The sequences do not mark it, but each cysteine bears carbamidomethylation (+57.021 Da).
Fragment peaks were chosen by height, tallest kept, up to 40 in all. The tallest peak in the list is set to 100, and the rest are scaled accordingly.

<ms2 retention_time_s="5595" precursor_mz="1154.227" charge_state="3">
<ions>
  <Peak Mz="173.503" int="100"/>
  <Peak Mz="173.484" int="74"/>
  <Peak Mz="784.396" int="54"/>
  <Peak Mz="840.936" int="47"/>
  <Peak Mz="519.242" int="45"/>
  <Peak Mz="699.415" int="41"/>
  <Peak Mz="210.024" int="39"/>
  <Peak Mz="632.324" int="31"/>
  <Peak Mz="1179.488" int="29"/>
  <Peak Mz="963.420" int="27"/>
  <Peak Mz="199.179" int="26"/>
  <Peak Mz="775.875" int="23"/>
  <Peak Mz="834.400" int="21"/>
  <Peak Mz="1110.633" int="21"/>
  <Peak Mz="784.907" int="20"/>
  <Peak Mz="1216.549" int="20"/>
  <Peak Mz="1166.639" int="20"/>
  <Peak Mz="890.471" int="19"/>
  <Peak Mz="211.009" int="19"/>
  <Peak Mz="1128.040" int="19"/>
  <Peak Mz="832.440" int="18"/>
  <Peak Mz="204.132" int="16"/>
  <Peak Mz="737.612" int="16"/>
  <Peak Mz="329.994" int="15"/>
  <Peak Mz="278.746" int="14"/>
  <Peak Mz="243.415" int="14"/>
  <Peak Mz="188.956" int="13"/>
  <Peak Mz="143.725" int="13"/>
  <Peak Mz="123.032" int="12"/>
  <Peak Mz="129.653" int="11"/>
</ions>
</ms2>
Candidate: LIAASSRPNQAGSEGQLVLSSSQSEESDLGEEGK (prob. 90%)
Molecular formula: C141H234N42O59 | Calculated monoisotopic mass: 3459.6601 Da | Cleavages seen: 8 of 33 | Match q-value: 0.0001 | Protein: DCC-interacting protein 13-alpha (Appl1, Q8K3H0) | Position in protein: 668-701
Annotated peaks: y2 (204.13) | y5 (519.24) | y6 (632.32) | y9 (963.42) | b7 (699.42) | b16 2+ (784.40) | b17 2+ (840.94) | b18 2+ (890.47) | b16-NH3 2+ (775.88) | a2 (199.18)

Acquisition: Sample species: Mus musculus. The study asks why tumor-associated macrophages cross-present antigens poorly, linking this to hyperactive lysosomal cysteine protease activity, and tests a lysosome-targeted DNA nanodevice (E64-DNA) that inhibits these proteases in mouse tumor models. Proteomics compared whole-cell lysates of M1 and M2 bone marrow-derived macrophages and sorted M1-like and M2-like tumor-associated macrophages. The enzyme used for digestion was trypsin. Measured on Orbitrap Fusion Lumos (HCD).